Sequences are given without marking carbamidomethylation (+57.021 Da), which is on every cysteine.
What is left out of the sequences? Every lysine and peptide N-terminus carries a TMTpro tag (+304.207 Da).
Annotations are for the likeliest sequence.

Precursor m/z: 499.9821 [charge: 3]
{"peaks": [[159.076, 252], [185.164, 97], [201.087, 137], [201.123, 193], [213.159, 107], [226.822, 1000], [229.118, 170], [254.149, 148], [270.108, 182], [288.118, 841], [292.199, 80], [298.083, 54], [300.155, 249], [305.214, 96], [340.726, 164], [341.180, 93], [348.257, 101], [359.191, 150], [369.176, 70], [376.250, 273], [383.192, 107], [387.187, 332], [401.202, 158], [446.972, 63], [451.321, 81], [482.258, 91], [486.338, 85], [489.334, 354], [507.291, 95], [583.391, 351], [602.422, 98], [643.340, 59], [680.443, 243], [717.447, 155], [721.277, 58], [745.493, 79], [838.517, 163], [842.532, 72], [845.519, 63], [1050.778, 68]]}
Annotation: y5^2 292.199, tag ion 305.214, y6^2 340.726, a1 348.257, b1 376.250, y4 486.338, b2 489.334, y5 583.391, b3 602.422, y6 680.443, b4 717.447
Putative IDs:
#1 AIIDTPPVLVR: 99%
Mods: only the fixed ones
Precursor error: -0.4 ppm
Bond coverage: 7 of 10
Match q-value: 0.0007
Precursor neutral mass: 1496.924 Da

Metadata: The protein sample was treated with trypsin for digestion. Source instrument: Orbitrap Fusion Lumos.